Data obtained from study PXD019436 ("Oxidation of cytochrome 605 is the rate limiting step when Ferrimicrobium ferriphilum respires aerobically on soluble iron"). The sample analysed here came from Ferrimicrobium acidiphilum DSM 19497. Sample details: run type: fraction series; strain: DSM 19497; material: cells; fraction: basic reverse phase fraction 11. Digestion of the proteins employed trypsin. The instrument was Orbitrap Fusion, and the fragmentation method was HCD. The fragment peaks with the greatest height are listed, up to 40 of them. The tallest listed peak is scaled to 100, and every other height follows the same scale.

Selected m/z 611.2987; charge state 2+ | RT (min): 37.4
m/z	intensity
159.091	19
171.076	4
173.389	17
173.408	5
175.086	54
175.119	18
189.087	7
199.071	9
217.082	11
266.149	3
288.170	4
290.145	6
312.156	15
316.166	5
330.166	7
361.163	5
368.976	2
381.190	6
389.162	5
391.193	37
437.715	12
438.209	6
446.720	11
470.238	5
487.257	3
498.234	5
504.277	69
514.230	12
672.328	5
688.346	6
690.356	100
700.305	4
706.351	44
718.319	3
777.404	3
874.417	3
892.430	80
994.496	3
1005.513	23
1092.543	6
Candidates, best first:
  ESLWW[Oxidation]LTDR: low, 40%
  ESLW[Oxidation]WLTDR: very low, 30%
Same sequence; the site is what is uncertain.
Precursor neutral mass: 1220.583 Da
Identified fragments (best match):
- imm(W), 159.091
- y1, 175.119
- a2, 189.087
- b2-H2O, 199.071
- b2, 217.082
- int. W[Oxidation]L-CO, 288.170
- y2, 290.145
- b3-H2O, 312.156
- int. W[Oxidation]L, 316.166
- b3, 330.166
- int. WW[Oxidation]-CO, 361.163
- int. WW[Oxidation], 389.162
- y3, 391.193
- y6-H2O++, 437.715
- y6-NH3++, 438.209
- y6++, 446.720
- b4-H2O, 498.234
- y4, 504.277
- y5-H2O, 688.346
- b5-H2O, 700.305
- y5, 706.351
- b5, 718.319
- y6-H2O, 874.417
- y6, 892.430
- y7, 1005.513
- y8, 1092.543